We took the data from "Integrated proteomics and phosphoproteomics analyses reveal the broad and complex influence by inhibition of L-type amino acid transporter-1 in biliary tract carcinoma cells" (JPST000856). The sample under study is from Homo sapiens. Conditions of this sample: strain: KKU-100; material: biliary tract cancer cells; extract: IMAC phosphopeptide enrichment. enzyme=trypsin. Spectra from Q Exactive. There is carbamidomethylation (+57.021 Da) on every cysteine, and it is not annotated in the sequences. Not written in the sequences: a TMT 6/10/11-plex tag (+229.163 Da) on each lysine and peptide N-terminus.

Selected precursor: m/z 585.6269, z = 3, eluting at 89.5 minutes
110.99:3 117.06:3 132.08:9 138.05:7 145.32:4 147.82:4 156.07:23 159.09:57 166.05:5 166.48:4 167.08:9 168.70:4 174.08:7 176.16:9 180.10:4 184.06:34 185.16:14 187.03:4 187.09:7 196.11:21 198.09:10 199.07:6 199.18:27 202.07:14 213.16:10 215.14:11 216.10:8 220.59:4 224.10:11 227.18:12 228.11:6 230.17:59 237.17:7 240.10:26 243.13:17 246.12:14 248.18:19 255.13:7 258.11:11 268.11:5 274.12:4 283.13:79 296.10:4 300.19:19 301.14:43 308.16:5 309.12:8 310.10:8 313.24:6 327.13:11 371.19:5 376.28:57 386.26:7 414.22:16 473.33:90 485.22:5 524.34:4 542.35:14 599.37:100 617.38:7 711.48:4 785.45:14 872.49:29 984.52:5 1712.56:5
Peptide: AS[Phospho]PPRS[Phospho]PAEPK
ID confidence: 60%
Fragment annotation:
376.28 y1 +K
473.33 y2 +P
237.17 y2²⁺
230.17 whole tag